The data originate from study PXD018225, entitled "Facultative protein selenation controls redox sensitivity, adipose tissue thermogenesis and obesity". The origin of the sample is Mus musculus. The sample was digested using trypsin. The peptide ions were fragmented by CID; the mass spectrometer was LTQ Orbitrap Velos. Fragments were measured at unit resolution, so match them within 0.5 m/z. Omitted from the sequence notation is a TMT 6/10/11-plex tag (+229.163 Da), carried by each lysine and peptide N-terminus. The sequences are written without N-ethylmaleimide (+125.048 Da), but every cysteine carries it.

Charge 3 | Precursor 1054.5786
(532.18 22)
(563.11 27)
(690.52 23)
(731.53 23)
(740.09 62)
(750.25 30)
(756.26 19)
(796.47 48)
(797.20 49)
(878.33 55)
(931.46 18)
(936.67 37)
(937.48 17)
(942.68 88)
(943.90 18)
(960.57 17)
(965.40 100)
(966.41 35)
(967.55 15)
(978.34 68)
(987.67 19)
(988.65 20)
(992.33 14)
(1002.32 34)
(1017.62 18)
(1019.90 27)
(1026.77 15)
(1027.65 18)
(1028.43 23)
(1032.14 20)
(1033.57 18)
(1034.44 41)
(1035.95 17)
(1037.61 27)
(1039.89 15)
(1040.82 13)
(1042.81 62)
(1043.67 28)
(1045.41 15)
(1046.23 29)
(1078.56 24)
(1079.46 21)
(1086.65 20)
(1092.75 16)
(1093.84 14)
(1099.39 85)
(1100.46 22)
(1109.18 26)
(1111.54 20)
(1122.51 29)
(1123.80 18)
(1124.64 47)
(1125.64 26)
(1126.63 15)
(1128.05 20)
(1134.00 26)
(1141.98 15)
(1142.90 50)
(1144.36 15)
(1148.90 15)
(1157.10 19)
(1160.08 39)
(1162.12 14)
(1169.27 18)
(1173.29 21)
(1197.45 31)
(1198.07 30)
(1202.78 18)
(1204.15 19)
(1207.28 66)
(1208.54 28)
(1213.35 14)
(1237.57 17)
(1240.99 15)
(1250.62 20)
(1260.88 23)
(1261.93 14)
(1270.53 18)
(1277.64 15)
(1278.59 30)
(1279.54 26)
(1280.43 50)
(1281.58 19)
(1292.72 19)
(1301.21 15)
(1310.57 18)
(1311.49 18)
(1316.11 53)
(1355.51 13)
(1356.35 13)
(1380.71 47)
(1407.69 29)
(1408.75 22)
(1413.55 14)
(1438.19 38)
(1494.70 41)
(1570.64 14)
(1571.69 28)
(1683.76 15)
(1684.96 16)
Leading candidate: TKPPLEPGTVLYEAELSQFAEDIR
Reliability: confident
Runners-up: none
Mods: only the fixed ones | Chemical formula: C138[13C]8H231N31[15N]2O44 | Mass error: +2.5 ppm | Matched intensity: 43% | Backbone bonds with an ion: 16 of 23 | Taxon: Mus musculus | Residues whose order the peaks leave open: T1-K2, P3-E6, P7-T9, Y12-E13
Peak labels:
y4 532.18
y6 750.25
y7 878.33
y8 965.40
y9 1078.56
y11 1278.59
y13 1570.64
y14 1683.76
y18 2+ 1019.90
y22 2+ 1237.57
b6 1124.64
b9 2+ 690.52
b10 2+ 740.09
b11 2+ 796.47
b14 2+ 978.34
b15 2+ 1042.81
b16 2+ 1099.39
b17 2+ 1142.90
b19 2+ 1280.43
b20 2+ 1316.11
b21 2+ 1380.71
b22 2+ 1438.19
b23 2+ 1494.70
b13 2+ or y16 2+ 942.68
y8 M+1 966.41
b6 M+1 1125.64
y11 M+1 1279.54